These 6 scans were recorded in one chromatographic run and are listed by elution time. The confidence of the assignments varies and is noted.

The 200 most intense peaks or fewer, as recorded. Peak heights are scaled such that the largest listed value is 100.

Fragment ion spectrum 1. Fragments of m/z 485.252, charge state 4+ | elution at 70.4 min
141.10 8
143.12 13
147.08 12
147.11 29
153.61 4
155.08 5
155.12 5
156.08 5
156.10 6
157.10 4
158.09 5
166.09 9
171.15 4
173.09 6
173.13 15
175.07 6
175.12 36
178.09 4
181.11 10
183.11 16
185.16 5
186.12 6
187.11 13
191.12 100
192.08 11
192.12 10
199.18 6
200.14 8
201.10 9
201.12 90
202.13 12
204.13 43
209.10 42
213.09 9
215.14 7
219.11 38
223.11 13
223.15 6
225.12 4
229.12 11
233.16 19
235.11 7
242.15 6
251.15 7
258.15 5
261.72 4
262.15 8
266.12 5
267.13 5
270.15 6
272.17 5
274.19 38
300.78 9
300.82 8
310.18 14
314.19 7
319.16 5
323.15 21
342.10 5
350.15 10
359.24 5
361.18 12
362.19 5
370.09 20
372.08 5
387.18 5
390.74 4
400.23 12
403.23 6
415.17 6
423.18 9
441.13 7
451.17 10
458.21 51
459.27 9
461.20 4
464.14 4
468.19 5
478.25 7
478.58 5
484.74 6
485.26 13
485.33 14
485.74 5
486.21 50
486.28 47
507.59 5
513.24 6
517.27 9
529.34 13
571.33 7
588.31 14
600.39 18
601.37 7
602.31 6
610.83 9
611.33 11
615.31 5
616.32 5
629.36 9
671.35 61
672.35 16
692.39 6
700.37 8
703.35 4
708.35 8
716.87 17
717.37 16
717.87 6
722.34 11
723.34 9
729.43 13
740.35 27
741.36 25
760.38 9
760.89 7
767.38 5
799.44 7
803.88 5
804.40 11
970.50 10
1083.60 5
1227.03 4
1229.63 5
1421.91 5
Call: AFLSSPDHLNRPINGN(deam)GK, 90%; else AFLSSPDHLNRPIN(deam)GNGK, 5%
Bond coverage: 11 of 17
Observed mass: 1936.979 Da
Residues whose order the peaks leave open: A1-F2, P6-D7, N10-R11, P12-G15
Identified fragments, assuming the first: 147.11 (y1) | 204.13 (y2) | 319.16 (y3) | 700.37 (y7) | 970.50 (y9) | 1083.60 (y10) | 610.83 (y11++) | 716.87 (y13++) | 478.25 (y13+++) | 760.38 (y14++) | 803.88 (y15++) | 219.11 (b2) | 186.12 (y2-H2O) | 187.11 (y2-NH3) | 602.31 (y11-NH3++) | 708.35 (y13-NH3++) | 201.10 (b2-H2O) | 314.19 (b3-H2O) | 191.12 (a2) | 350.15 (int PDH) | 192.12 (a2 iso1) | 478.58 (y13+++ iso1) | 611.33 (y11++ iso1) | 717.37 (y13++ iso1) | 717.87 (y13++ iso2) | 760.89 (y14++ iso1)

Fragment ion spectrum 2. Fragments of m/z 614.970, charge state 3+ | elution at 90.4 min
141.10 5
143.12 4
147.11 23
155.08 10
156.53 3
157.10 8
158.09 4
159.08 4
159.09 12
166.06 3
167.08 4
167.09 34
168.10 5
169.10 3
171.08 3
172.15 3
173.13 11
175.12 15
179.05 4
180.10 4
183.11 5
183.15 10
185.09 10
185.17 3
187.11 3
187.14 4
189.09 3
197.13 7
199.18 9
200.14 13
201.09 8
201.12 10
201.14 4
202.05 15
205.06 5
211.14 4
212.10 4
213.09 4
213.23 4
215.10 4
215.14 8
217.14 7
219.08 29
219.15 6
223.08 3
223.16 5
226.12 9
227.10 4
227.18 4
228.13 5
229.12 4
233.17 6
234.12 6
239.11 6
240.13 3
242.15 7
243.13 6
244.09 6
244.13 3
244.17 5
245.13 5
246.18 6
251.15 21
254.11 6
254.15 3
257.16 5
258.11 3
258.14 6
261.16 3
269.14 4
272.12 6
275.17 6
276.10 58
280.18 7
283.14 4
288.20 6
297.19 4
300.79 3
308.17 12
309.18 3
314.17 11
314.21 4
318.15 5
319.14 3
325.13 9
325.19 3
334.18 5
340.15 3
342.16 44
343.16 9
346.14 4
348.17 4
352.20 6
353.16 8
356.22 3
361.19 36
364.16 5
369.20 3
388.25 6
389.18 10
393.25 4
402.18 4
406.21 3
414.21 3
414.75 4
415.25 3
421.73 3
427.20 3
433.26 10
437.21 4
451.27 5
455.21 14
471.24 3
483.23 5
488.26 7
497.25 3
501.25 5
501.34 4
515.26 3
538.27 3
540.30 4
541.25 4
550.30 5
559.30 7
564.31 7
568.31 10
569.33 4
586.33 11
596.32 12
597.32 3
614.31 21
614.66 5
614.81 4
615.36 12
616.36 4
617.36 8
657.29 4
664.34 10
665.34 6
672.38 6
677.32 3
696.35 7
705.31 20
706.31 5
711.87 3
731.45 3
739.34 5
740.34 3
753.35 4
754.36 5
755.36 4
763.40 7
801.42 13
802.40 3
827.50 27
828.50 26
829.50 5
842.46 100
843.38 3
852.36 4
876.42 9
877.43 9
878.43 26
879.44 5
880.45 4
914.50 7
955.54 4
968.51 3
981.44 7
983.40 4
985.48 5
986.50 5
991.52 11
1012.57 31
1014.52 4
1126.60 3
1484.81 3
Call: FH(cam)PEHFLDAQGNFVK, 50%; else (cam)-FHPEHFLDAQGNFVK, 20%
Observed mass: 1841.888 Da
Identified fragments, assuming the first: 147.11 (y1) | 246.18 (y2) | 393.25 (y3) | 197.13 (y3++) | 254.15 (y4++) | 564.31 (y5) | 763.40 (y7) | 878.43 (y8) | 991.52 (y9) | 501.25 (y13+++) | 342.16 (b2) | 705.31 (b5) | 353.16 (b5++) | 852.36 (b6) | 483.23 (b7++) | 314.17 (a2) | 343.16 (b2 iso1) | 706.31 (b5 iso1) | 879.44 (y8 iso1) | 880.45 (y8 iso2)

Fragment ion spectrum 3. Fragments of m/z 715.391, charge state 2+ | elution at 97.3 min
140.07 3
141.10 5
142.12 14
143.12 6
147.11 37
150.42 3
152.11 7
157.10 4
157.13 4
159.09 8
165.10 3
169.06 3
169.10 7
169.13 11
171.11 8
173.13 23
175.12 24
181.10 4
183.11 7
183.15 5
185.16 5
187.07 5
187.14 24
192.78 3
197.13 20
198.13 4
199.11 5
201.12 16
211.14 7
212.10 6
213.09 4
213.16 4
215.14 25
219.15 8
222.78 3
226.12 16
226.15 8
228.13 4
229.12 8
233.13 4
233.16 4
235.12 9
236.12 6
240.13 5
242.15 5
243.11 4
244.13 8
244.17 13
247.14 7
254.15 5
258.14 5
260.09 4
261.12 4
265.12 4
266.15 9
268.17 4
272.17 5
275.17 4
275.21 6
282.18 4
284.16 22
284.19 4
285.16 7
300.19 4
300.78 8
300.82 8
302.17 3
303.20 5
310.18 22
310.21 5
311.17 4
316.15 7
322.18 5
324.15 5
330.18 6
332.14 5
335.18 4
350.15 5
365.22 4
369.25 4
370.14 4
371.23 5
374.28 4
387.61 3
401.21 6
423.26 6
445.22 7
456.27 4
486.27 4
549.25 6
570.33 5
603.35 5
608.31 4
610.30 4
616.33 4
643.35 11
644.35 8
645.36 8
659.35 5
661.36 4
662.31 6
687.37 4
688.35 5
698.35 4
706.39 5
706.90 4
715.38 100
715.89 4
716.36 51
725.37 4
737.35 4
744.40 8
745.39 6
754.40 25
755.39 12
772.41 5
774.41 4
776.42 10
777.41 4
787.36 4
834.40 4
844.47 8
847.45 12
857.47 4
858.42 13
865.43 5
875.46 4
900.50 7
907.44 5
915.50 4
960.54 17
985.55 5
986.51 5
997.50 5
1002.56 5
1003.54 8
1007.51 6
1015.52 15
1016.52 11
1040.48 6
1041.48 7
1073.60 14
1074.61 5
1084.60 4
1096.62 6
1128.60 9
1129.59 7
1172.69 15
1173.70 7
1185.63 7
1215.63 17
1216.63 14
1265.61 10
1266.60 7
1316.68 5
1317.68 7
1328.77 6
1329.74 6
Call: LTSIDKW(ox)FLYK, 80%
Observed mass: 1428.767 Da
Identified fragments: 147.11 (y1) | 310.18 (y2) | 423.26 (y3) | 570.33 (y4) | 772.41 (y5) | 900.50 (y6) | 1015.52 (y7) | 1128.60 (y8) | 1215.63 (y9) | 608.31 (y9++) | 1316.68 (y10) | 215.14 (b2) | 302.17 (b3) | 1007.51 (b8) | 997.50 (y7-H2O) | 197.13 (b2-H2O) | 284.16 (b3-H2O) | 187.14 (a2) | 706.39 (parent-H2O++) | 316.15 (int SID) | 159.09 (W immonium) | 1016.52 (y7 iso1) | 1216.63 (y9 iso1) | 1317.68 (y10 iso1)

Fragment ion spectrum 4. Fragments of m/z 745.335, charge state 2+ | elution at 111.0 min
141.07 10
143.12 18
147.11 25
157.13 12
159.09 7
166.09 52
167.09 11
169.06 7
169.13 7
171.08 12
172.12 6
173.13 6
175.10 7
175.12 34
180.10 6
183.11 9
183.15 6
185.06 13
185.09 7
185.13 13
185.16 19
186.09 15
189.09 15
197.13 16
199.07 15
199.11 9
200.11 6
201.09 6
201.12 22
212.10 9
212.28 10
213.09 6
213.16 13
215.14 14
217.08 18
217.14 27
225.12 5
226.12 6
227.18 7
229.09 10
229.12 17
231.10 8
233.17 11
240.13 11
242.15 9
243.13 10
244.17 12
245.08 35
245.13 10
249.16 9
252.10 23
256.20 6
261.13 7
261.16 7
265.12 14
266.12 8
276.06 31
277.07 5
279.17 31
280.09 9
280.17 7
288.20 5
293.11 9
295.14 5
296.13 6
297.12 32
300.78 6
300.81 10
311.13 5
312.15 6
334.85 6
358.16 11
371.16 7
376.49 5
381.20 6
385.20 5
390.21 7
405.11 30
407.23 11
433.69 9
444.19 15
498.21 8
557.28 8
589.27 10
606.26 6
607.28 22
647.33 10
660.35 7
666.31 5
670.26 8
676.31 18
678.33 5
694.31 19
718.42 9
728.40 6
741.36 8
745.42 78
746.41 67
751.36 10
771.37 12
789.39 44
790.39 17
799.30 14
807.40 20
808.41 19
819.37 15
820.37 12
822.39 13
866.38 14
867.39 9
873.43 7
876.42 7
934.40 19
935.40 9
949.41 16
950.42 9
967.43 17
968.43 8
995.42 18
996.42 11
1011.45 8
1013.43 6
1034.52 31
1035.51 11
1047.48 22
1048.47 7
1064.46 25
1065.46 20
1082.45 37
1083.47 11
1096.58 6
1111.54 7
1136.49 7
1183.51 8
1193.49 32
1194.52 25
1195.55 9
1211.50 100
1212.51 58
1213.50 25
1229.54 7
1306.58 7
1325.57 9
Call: ESPVH(cam)SIC(cam)DELF, 75%
Observed mass: 1488.655 Da
Identified fragments: 166.09 (y1) | 279.17 (y2) | 217.08 (b2) | 607.28 (b5) | 694.31 (b6) | 807.40 (b7) | 967.43 (b8) | 1082.45 (b9) | 1211.50 (b10) | 261.16 (y2-H2O) | 199.07 (b2-H2O) | 296.13 (b3-H2O) | 589.27 (b5-H2O) | 676.31 (b6-H2O) | 789.39 (b7-H2O) | 949.41 (b8-H2O) | 1193.49 (b10-H2O) | 1306.58 (b11-H2O) | 189.09 (a2) | 666.31 (a6) | 1183.51 (a10) | 358.16 (int DEL) | 405.11 (int C(cam)DE) | 751.36 (int PVH(cam)SIC(cam)) | 280.17 (y2 iso1) | 790.39 (b7-H2O iso1) | 950.42 (b8-H2O iso1) | 968.43 (b8 iso1) | 1212.51 (b10 iso1)

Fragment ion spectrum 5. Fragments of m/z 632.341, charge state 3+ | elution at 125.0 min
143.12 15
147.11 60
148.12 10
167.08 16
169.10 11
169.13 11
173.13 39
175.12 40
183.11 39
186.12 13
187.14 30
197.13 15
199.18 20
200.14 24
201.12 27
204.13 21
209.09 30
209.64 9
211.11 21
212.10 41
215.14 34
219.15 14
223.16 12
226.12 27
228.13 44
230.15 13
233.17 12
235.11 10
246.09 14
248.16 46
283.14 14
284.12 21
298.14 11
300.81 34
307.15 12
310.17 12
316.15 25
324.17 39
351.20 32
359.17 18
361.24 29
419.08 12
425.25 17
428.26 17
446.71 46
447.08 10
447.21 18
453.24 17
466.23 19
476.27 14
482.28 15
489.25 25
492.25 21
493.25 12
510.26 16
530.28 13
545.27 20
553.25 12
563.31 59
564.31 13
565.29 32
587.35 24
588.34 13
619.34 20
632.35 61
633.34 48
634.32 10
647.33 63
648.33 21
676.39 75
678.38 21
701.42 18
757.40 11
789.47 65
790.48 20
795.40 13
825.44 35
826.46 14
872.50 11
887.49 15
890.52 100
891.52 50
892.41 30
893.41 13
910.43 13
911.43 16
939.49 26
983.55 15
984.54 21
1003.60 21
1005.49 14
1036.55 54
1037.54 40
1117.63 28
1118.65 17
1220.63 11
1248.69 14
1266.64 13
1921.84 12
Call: KN(-nh3)GGLGHMNITLLSDLTK, 70%
Observed mass: 1894.001 Da
Identified fragments: 147.11 (y1) | 248.16 (y2) | 361.24 (y3) | 476.27 (y4) | 563.31 (y5) | 676.39 (y6) | 789.47 (y7) | 890.52 (y8) | 1003.60 (y9) | 1117.63 (y10) | 1248.69 (y11) | 226.12 (b2) | 283.14 (b3) | 453.24 (b5) | 510.26 (b6) | 647.33 (b7) | 324.17 (b7++) | 892.41 (b9) | 446.71 (b9++) | 1005.49 (b10) | 230.15 (y2-H2O) | 872.50 (y8-H2O) | 209.09 (b2-NH3) | 492.25 (b6-H2O) | 173.13 (int LS-CO) | 183.11 (int LS-H2O) | 187.14 (int IT-CO) | 197.13 (int IT-H2O) | 200.14 (int NI-CO) | 201.12 (int LS) | 215.14 (int IT) | 228.13 (int NI) | 246.09 (int MN) | 298.14 (int LSD-H2O) | 316.15 (int LSD) | 359.17 (int MNI) | 148.12 (y1 iso1) | 447.21 (b9++ iso1) | 564.31 (y5 iso1) | 648.33 (b7 iso1) | 790.48 (y7 iso1) | 891.52 (y8 iso1) | 893.41 (b9 iso1) | 1118.65 (y10 iso1)

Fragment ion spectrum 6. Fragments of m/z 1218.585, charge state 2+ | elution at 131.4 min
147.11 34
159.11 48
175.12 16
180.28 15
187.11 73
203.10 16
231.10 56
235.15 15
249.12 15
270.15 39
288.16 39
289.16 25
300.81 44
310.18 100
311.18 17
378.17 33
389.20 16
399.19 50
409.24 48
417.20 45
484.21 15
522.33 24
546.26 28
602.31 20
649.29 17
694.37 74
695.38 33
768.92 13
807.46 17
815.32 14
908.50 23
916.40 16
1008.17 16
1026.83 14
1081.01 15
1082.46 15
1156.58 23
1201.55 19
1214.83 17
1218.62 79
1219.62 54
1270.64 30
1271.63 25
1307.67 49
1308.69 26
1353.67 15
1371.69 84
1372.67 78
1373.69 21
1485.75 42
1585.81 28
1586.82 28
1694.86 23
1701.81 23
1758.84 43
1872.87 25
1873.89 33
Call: SVTEFNGDTITN(deam)TM(ox)TLGDIVYK, 85%
Bond coverage: 17 of 21
Observed mass: 2435.155 Da
Residues whose order the peaks leave open: S1-V2, D8-T9, T13-M14, G17-D18
Identified fragments: 147.11 (y1) | 310.18 (y2) | 409.24 (y3) | 522.33 (y4) | 694.37 (y6) | 807.46 (y7) | 908.50 (y8) | 1156.58 (y10) | 1271.63 (y11) | 1372.67 (y12) | 1485.75 (y13) | 1701.81 (y15) | 1758.84 (y16) | 1872.87 (y17) | 187.11 (b2) | 288.16 (b3) | 417.20 (b4) | 1694.86 (y16-CH4SO) | 270.15 (b3-H2O) | 399.19 (b4-H2O) | 546.26 (b5-H2O) | 159.11 (a2) | 389.20 (a4) | 203.10 (int TE-CO) | 231.10 (int TE) | 378.17 (int TEF) | 311.18 (y2 iso1) | 695.38 (y6 iso1)

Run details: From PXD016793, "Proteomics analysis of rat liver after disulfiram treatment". The sample comes from Rattus norvegicus. Conditions of this sample: strain: Sprague-Dawley; material: liver; treatment: none (standard diet alone); dose: 0 mg/kg body weight; medium: standard diet; time: 12 weeks. Proteolysis: trypsin. The instrument in this experiment was Q Exactive; ions were fragmented by HCD.